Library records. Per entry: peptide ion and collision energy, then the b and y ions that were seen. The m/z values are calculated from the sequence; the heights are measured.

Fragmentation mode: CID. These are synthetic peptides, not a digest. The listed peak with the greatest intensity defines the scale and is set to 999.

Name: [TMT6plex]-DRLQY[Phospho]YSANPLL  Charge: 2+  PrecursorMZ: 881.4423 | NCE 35
```text
342.24/120 (y3)
345.20/50 (b1)
456.28/30 (y4)
501.30/60 (b2)
574.77/60 (b6++)
614.35/30 (y6)
618.29/60 (b7++)
653.81/80 (b8++)
710.83/999 (b9++)
742.44/70 (b4)
759.35/420 (b10++)
777.41/50 (y7)
815.90/849 (b11++)
985.47/70 (b5)
1020.44/10 (y8)
1148.53/120 (b6)
1235.57/30 (b7)
1261.59/30 (y10)
1306.60/130 (b8)
1417.69/50 (y11)
1420.65/400 (b9)
```

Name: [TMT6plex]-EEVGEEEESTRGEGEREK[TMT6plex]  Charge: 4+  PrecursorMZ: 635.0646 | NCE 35
```text
331.21/237 (y3++)
359.21/92 (b1)
376.28/145 (y1)
397.22/13 (y8+++)
424.25/670 (y5++)
430.90/39 (y9+++)
459.91/657 (y10+++)
488.26/276 (b2)
502.93/999 (y11+++)
505.32/197 (y2)
517.28/276 (y7++)
545.94/880 (y12+++)
587.32/329 (b3)
588.96/723 (y13+++)
644.35/184 (b4)
645.85/66 (y9++)
650.98/53 (y15+++)
661.42/13 (y3)
678.31/250 (b16+++)
684.00/500 (y16+++)
689.37/53 (y10++)
721.33/184 (b17+++)
727.02/26 (y17+++)
752.85/66 (b11++)
753.89/39 (y11++)
773.39/408 (b5)
781.36/53 (b12++)
818.41/26 (y12++)
845.88/683 (b13++)
847.48/197 (y5)
874.39/118 (b14++)
882.93/13 (y13++)
902.43/263 (b6)
938.92/92 (b15++)
947.45/39 (y14++)
975.96/26 (y15++)
976.53/39 (y6)
1031.47/145 (b7)
1033.55/39 (y7)
1090.02/13 (y17++)
1160.52/79 (b8)
```

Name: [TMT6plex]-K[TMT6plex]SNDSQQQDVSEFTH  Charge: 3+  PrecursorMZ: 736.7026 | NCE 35
```text
257.12/50 (y2)
394.76/30 (b3++)
404.19/60 (y3)
452.27/509 (b4++)
495.78/30 (b5++)
533.24/20 (y4)
545.74/30 (y9++)
559.81/120 (b6++)
587.43/30 (b1)
609.77/30 (y10++)
620.27/90 (y5)
623.84/200 (b7++)
674.46/20 (b2)
687.87/230 (b8++)
710.80/70 (y12++)
719.34/130 (y6)
745.39/729 (b9++)
788.50/10 (b3)
794.92/529 (b10++)
834.36/40 (y7)
838.44/210 (b11++)
903.53/999 (b4)
962.42/130 (y8)
976.49/599 (b13++)
990.56/30 (b5)
1027.02/859 (b14++)
1090.48/10 (y9)
1118.62/40 (b6)
1246.68/20 (b7)
1305.57/90 (y11)
```

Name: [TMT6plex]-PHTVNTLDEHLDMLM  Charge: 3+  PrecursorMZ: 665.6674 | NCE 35
```text
263.14/40 (y2)
283.17/10 (b3++)
332.70/20 (b4++)
389.72/20 (b5++)
440.25/20 (b6++)
464.28/20 (b2)
496.79/20 (b7++)
554.30/30 (b8++)
565.33/20 (b3)
609.28/20 (y10++)
618.82/10 (b9++)
622.29/20 (y5)
687.35/30 (b10++)
743.90/50 (b11++)
778.44/10 (b5)
801.41/270 (b12++)
834.89/20 (y14++)
866.93/949 (b13++)
888.40/10 (y7)
923.47/999 (b14++)
1003.42/30 (y8)
1116.51/10 (y9)
1331.60/10 (y11)
```

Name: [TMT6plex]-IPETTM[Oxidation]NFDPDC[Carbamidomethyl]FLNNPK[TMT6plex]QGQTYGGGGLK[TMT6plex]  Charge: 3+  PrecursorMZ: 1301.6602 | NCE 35
```text
376.28/72 (y1)
440.31/12 (b2)
489.36/48 (y2)
546.38/36 (y3)
569.35/72 (b3)
583.82/12 (y10++)
603.40/48 (y4)
660.42/48 (y5)
670.40/24 (b4)
717.45/132 (y6)
771.45/36 (b5)
875.01/325 (y13++)
880.51/120 (y7)
918.48/48 (b6)
932.03/72 (y14++)
981.56/108 (y8)
989.05/169 (y15++)
1032.52/60 (b7)
1045.59/48 (y16++)
1109.62/108 (y9)
1119.13/72 (y17++)
1166.64/361 (y10)
1179.59/72 (b8)
1199.14/999 (y18++)
1256.65/144 (y19++)
1305.18/289 (y20++)
1362.69/169 (y21++)
1369.17/108 (b19++)
1391.67/24 (b10)
1397.68/24 (b20++)
1436.23/84 (y22++)
1461.71/96 (b21++)
1493.25/84 (y23++)
1506.70/229 (b11)
1512.24/60 (b22++)
1566.77/12 (y24++)
1593.77/96 (b23++)
1617.29/48 (y25++)
1622.28/60 (b24++)
1650.79/12 (b25++)
1651.95/60 (y12)
1666.73/24 (b12)
1667.82/60 (y26++)
1679.30/36 (b26++)
1707.81/36 (b27++)
1732.34/24 (y27++)
1749.01/746 (y13)
1764.35/48 (b28++)
1780.86/999 (y28++)
1813.80/48 (b13)
1863.05/60 (y14)
1926.88/72 (b14)
1977.09/72 (y15)
```

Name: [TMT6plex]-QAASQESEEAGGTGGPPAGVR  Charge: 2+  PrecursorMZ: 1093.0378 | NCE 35
```text
331.21/20 (y3)
358.23/320 (b1)
402.25/20 (y4)
429.27/310 (b2)
499.30/60 (y5)
500.30/400 (b3)
587.34/240 (b4)
596.35/280 (y6)
653.37/170 (y7)
710.39/300 (y8)
715.39/330 (b5)
799.87/20 (y17++)
811.44/160 (y9)
843.39/80 (y18++)
844.44/659 (b6)
868.46/290 (y10)
878.91/10 (y19++)
914.43/30 (y20++)
925.48/779 (y11)
931.47/280 (b7)
996.52/999 (y12)
1060.51/549 (b8)
1125.56/569 (y13)
1189.55/869 (b9)
1254.61/300 (y14)
1260.59/549 (b10)
1317.61/250 (b11)
1341.64/999 (y15)
1374.63/210 (b12)
1470.68/400 (y16)
1475.68/190 (b13)
1532.70/190 (b14)
1589.72/420 (b15)
1598.74/180 (y17)
1685.77/579 (y18)
1686.78/300 (b16)
1756.81/440 (y19)
1783.83/20 (b17)
1827.85/500 (y20)
1854.87/80 (b18)
1911.89/30 (b19)
```

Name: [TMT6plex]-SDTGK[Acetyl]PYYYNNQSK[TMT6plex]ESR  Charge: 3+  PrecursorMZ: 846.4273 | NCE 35
```text
262.15/110 (y2)
317.20/40 (b1)
380.71/20 (b5++)
391.19/20 (y3)
418.25/20 (y5++)
429.23/20 (b6++)
432.23/360 (b2)
482.27/20 (y6++)
510.76/10 (b7++)
533.28/60 (b3)
539.30/30 (y7++)
590.30/70 (b4)
592.30/20 (b8++)
596.32/50 (y8++)
677.85/70 (y9++)
730.85/20 (b10++)
748.45/30 (y4)
759.38/140 (y10++)
760.40/859 (b5)
787.87/10 (b11++)
835.48/140 (y5)
840.91/10 (y11++)
857.46/10 (b6)
889.44/749 (y12++)
963.54/40 (y6)
974.49/80 (y13++)
1003.00/180 (y14++)
1020.52/160 (b7)
1053.53/779 (y15++)
1074.04/80 (b14++)
1077.58/60 (y7)
1111.04/120 (y16++)
1138.57/599 (b15++)
1182.08/220 (b16++)
1183.58/260 (b8)
1191.63/999 (y8)
1346.65/30 (b9)
1354.69/90 (y9)
1460.69/20 (b10)
1517.75/60 (y10)
1574.73/10 (b11)
1777.87/70 (y12)
```

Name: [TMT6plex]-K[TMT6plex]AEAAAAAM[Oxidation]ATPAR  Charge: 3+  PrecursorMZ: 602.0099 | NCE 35
```text
343.21/166 (y3)
394.26/666 (b3++)
429.78/500 (b4++)
465.29/833 (b5++)
473.74/333 (y10++)
500.81/666 (b6++)
515.29/333 (y5)
536.33/833 (b7++)
571.85/999 (b8++)
587.43/333 (b1)
645.37/166 (b9++)
680.89/333 (b10++)
731.41/333 (b11++)
733.37/166 (y7)
```